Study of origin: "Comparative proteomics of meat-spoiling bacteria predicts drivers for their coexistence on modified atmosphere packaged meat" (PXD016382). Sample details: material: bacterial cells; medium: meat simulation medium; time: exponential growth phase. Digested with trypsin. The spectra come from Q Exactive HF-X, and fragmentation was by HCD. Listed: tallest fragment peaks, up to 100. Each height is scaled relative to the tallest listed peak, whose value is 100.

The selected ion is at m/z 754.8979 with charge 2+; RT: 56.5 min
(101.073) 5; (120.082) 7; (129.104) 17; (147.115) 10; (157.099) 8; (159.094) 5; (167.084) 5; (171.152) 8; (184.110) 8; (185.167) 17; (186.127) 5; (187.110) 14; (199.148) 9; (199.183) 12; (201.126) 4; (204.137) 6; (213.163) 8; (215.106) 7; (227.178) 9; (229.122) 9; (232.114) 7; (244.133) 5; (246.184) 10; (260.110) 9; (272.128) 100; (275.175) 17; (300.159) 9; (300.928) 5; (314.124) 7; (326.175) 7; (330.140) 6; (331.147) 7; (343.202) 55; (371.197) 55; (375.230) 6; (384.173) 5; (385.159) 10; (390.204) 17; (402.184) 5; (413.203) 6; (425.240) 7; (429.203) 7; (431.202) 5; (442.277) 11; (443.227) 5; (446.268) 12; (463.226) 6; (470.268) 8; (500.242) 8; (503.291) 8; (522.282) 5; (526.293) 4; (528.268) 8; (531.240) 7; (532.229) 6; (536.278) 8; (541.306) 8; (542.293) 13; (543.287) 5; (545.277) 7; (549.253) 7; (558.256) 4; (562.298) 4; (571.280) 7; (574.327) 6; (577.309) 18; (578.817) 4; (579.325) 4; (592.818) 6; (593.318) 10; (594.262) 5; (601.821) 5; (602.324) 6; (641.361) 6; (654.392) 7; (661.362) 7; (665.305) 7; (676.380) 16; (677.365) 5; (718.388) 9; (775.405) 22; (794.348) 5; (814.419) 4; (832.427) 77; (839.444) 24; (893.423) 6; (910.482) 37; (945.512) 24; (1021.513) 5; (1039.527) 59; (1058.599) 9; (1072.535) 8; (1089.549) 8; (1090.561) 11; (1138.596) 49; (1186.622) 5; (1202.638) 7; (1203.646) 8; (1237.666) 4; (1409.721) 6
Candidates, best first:
1. VGDVVEAYVMAEVK (prob. 0.99)
Modified residues: none | Formula: C67H109N15O22S | Theoretical neutral mass: 1507.7592 Da | Precursor error: +14.6 ppm | Explained intensity: 44% | Cleavages seen: 13 of 13 | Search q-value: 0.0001 | Observed mass: 1507.781 Da | Residues whose order the peaks leave open: none
What each peak is: 129.104 (a(2)), 147.115 (y(1)), 157.099 (b(2)), 244.133 (a(3)), 246.184 (y(2)), 272.128 (b(3)), 300.159 (internal-VEA), 343.202 (a(4)), 371.197 (b(4)), 375.230 (y(3)), 431.202 (internal-VMAE), 446.268 (y(4)), 463.226 (internal-VEAY), 470.268 (b(5)), 577.309 (y(5)), 676.380 (y(6)), 839.444 (y(7)), 910.482 (y(8)), 1021.513 (y(9)-18), 1039.527 (y(9)), 1138.596 (y(10)), 1237.666 (y(11)), 1409.721 (y(13))
Probably co-isolated: QMAAFKPDTVILLGGGSALDAGK (3+, m/z 754.08): 204.137 (y(2)), 260.110 (b(2)), 275.175 (y(3)), 331.147 (b(3)), 390.204 (y(4)), 402.184 (b(4)), 503.291 (y(5)), 549.253 (b(5)), 574.327 (y(6)), 661.362 (y(7)), 718.388 (y(8)), 775.405 (y(9)), 832.427 (y(10)), 945.512 (y(11)), 1058.599 (y(12)), 1089.549 (b(10)), 1202.638 (b(11))